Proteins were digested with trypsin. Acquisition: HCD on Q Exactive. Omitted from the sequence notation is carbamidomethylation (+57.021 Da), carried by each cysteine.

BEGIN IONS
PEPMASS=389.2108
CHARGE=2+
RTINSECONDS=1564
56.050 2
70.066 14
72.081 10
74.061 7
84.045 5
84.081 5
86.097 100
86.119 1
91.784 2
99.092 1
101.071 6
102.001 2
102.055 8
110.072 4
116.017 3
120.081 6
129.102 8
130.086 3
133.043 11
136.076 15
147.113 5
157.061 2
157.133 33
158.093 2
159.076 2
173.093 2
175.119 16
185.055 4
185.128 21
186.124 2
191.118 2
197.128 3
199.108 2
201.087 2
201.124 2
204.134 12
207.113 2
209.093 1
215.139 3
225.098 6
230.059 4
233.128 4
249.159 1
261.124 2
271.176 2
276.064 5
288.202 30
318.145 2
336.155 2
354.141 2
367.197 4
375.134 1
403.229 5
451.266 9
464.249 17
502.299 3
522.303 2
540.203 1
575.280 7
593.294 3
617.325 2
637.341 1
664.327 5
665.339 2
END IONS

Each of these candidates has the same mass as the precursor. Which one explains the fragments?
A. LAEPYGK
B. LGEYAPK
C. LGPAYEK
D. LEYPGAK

A fits best. A count of matched b and y ions gives 7 for A, 2 for B, 2 for C and 2 for D.

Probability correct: 0.99
Assignments: y1 147.113, y2 204.134, y3 367.197, y4 464.249, y5 593.294, y6 664.327, b2 185.128, y1-H2O 129.102, y1-NH3 130.086, y2-H2O 186.124, y5-H2O 575.280, a2 157.133, int AE-CO 173.093, int AE 201.087, int PY-CO 233.128, int PY 261.124, int PYG 318.145, Imm-P 70.066, Imm-E-H2O 84.045, Imm-K-NH3 84.081, Imm-L/I 86.097, Imm-E 102.055, Imm-Y 136.076